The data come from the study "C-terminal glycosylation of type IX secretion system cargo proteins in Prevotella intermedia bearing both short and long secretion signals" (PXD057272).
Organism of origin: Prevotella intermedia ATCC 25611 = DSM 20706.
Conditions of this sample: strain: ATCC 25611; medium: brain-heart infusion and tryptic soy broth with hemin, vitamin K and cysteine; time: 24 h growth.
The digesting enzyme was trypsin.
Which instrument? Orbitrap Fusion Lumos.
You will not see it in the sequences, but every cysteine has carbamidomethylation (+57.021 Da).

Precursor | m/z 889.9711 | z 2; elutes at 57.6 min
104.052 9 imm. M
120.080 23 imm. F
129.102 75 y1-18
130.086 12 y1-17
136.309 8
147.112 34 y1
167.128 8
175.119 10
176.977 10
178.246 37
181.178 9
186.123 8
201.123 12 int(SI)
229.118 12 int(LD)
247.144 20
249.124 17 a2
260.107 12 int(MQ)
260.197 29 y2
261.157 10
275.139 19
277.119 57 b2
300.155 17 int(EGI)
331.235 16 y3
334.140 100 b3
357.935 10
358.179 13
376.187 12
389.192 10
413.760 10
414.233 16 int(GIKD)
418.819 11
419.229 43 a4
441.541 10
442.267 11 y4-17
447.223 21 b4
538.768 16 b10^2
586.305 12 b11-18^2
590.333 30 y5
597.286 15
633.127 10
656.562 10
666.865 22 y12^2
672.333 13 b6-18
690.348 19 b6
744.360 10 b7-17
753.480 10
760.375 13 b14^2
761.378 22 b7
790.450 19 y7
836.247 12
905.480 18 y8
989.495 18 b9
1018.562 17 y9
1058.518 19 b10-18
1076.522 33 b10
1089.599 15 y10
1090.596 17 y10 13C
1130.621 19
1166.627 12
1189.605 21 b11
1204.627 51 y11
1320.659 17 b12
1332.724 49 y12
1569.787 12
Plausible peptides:
#1 FEGIKDALDSIMQAIK [0.99]
PTMs: none; Chemical formula: C79H131N19O25S; Precursor mass error: -0.4 ppm; Protein: Enolase (eno, A0A2A6EF08); Residues: 211-226; Taxon: Prevotella intermedia; Measured neutral mass: 1777.928 Da